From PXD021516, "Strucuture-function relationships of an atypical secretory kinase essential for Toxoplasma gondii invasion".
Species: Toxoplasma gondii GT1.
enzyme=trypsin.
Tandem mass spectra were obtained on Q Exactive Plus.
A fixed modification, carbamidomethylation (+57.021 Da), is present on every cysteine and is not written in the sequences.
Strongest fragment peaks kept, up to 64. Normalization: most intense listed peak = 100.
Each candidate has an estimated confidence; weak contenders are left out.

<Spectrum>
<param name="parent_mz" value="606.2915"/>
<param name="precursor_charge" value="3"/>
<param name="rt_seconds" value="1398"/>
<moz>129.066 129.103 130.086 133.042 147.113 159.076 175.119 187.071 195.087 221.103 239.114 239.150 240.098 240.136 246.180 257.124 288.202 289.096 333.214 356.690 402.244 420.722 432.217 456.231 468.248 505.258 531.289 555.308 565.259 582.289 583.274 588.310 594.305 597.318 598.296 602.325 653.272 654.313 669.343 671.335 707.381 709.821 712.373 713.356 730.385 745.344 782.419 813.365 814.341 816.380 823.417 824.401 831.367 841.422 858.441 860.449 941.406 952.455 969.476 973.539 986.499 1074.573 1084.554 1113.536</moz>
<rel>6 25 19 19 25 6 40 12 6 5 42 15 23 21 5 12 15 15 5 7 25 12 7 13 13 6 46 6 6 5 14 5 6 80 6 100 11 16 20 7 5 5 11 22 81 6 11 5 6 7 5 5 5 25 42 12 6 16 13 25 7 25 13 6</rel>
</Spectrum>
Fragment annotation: 133.042 (immonium C(cam)), 159.076 (internal DA-CO), 175.119 (y1), 187.071 (internal DA), 239.150 (b2-H2O), 240.136 (b2-NH3), 257.124 (internal QQ), 288.202 (y2), 289.096 (internal CQ), 356.690 (y6-H2O(2+)), 402.244 (y3), 420.722 (y7-H2O(2+)), 468.248 (b4-NH3), 531.289 (y4), 565.259 (y9-NH3(2+)), 582.289 (b5-H2O), 583.274 (b5-NH3), 602.325 (y5), 654.313 (b6-NH3), 671.335 (b6), 712.373 (y6-H2O), 713.356 (y6-NH3), 730.385 (y6), 814.341 (b7-NH3), 831.367 (b7), 841.422 (y7-NH3), 858.441 (y7), 941.406 (b8-H2O), 969.476 (y8-NH3), 986.499 (y8)
Leading candidate: QKEVDACQQQAENLR
Match confidence: almost certain, 99%
Modified residues: only the fixed ones
Formula: C72H121N25O28S
Calculated mass: 1815.8534 Da
Precursor neutral mass: 1815.853 Da
Order not shown by the fragments: Q1-A6